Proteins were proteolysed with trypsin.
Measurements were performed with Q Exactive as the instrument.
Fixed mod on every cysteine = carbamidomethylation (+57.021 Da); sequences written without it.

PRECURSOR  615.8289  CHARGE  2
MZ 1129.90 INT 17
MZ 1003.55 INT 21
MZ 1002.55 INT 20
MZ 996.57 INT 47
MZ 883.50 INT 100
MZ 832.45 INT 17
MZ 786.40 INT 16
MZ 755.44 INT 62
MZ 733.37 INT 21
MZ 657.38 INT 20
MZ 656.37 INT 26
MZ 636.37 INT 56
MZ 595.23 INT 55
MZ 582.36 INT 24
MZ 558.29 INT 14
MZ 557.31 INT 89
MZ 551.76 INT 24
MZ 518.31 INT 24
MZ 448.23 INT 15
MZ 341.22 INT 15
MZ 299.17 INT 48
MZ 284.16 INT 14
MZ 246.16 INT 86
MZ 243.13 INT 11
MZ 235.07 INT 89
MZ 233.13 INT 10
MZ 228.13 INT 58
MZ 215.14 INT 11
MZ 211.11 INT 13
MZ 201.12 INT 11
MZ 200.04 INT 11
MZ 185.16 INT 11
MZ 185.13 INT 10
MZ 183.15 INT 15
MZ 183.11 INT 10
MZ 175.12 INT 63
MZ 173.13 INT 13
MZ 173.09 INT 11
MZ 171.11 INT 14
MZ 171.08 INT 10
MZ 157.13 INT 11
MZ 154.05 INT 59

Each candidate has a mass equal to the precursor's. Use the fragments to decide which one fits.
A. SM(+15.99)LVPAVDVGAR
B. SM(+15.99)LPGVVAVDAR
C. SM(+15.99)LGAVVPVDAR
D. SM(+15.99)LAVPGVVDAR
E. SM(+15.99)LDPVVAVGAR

SM(+15.99)LGAVVPVDAR (C).

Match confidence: 99%
Marked peaks: 171.08 b2-64 | 171.11 internal LG | 175.12 y1 | 228.13 internal GAV | 235.07 b2 | 246.16 y2 | 284.16 b3-64 | 341.22 internal LGAV | 557.31 y5 | 656.37 y6 | 755.44 y7 | 883.50 y9 | 996.57 y10